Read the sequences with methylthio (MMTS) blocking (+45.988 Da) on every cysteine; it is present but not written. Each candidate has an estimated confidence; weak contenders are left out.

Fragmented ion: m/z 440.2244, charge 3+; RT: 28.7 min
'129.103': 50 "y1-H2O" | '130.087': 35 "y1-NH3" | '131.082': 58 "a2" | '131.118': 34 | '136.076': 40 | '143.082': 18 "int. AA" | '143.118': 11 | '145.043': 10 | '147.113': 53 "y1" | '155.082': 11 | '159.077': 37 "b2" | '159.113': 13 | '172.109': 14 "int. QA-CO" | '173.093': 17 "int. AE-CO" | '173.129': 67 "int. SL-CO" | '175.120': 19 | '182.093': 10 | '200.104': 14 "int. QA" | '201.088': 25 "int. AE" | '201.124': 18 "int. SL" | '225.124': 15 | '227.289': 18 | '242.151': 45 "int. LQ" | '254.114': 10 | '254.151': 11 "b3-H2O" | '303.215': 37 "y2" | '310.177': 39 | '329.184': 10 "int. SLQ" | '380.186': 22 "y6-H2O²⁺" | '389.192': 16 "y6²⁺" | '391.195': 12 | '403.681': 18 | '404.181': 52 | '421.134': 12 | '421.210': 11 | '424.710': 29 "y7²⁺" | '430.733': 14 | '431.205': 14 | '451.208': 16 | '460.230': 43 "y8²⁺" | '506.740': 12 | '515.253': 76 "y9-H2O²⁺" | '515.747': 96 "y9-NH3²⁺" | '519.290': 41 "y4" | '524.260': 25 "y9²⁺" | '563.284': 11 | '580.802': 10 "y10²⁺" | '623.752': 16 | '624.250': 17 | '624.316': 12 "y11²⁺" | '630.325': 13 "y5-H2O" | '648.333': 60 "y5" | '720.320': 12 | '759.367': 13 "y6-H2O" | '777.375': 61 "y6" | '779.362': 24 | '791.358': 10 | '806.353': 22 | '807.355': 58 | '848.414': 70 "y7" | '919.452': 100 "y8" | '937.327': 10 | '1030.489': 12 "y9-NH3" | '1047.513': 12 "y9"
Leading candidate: ASLQAAEETDRK (99%)
Modified residues: none
Theoretical neutral mass: 1317.6525 Da
Share of listed intensity explained: 68%
Cleavages seen: 10 of 11
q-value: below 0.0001
Observed mass: 1317.651 Da
Residues the ladder does not order: T9-D10

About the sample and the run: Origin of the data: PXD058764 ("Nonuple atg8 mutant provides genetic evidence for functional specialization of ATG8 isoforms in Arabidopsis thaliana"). Species of origin: Arabidopsis thaliana. Conditions of this sample: strain: Col-0; material: seedlings, 7-day-old; extract: streptavidin pull-down of biotinylated proteins, on-bead trypsin digest. Protein cleavage by trypsin. Acquisition: HCD on Orbitrap Exploris 480.